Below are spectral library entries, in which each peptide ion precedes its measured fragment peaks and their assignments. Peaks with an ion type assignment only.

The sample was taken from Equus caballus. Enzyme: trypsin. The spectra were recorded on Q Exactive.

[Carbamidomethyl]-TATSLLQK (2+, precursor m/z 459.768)
<peaks>
131.082 = 100 (a1)
202.119 = 82 (a2)
129.103 = 65 (y1-H2O)
258.146 = 50 (y2-NH3)
284.162 = 38 (internal-TSL-H2O)
147.113 = 35 (y1)
275.172 = 31 (y2)
302.172 = 28 (internal-TSL)
689.422 = 27 (y6)
257.162 = 26 (y2-H2O)
388.257 = 25 (y3)
130.087 = 23 (y1-NH3)
101.072 = 22 (Imm-Q)
230.115 = 21 (b2)
588.374 = 15 (y5)
212.104 = 9 (b2-H2O)
400.184 = 9 (b4-H2O)
501.342 = 8 (y4)
760.459 = 8 (y7)
415.257 = 7 (internal-TSLL)
331.163 = 6 (b3)
373.210 = 5 (internal-ATSL)
314.209 = 5 (internal-SLL)
</peaks>
ID confidence: fairly high, 90%

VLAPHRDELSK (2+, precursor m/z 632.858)
<peaks>
185.166 = 100 (a2)
213.161 = 99 (b2)
981.514 = 54 (y8)
491.261 = 52 (y8 2+)
234.146 = 47 (y2)
129.103 = 46 (y1-H2O)
147.113 = 40 (y1)
130.087 = 33 (y1-NH3)
1052.553 = 29 (y9)
526.780 = 25 (y9 2+)
918.480 = 16 (b8)
635.291 = 15 (internal-PHRDE)
216.135 = 15 (y2-H2O)
884.461 = 14 (y7)
748.376 = 13 (internal-PHRDEL)
110.072 = 12 (Imm-H)
964.489 = 11 (y8-NH3)
284.198 = 10 (b3)
442.732 = 9 (y7 2+)
</peaks>
ID confidence: high, 99%